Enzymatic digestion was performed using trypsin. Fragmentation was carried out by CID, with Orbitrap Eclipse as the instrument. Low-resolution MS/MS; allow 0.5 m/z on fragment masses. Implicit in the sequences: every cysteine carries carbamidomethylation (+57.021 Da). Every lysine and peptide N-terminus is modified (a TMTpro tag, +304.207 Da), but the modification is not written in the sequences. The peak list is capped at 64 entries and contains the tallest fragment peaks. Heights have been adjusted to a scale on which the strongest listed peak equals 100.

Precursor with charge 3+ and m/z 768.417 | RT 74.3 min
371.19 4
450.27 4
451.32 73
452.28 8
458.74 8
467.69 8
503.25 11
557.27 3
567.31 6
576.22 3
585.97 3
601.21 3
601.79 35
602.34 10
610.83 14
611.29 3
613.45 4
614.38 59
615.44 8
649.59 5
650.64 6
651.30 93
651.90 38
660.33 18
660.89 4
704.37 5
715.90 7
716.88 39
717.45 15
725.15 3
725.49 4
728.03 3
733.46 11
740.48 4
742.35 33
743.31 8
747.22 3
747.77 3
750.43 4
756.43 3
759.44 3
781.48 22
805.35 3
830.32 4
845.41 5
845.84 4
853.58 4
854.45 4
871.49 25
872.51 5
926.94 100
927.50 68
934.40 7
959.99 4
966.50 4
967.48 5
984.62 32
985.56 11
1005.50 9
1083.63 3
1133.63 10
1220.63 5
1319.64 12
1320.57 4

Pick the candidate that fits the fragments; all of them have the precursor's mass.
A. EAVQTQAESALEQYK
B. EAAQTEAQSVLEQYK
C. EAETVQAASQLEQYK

The answer is B.

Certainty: 99%
Peak annotations: 451.32 y(1), 614.38 y(2), 742.35 y(3), 871.49 y(4), 984.62 y(5), 1083.63 y(6), 585.97 y(7)^2, 704.37 b(4), 805.35 b(5), 934.40 b(6), 1005.50 b(7), 503.25 b(7)^2, 1133.63 b(8), 567.31 b(8)^2, 1220.63 b(9), 610.83 b(9)^2, 1319.64 b(10), 660.33 b(10)^2, 716.88 b(11)^2, 781.48 b(12)^2, 845.41 b(13)^2, 926.94 b(14)^2, 854.45 y(4)-17, 601.79 b(9)-18^2, 651.30 b(10)-18^2, 452.28 y(1) isotope, 615.44 y(2) isotope, 743.31 y(3) isotope, 872.51 y(4) isotope, 985.56 y(5) isotope, 1320.57 b(10) isotope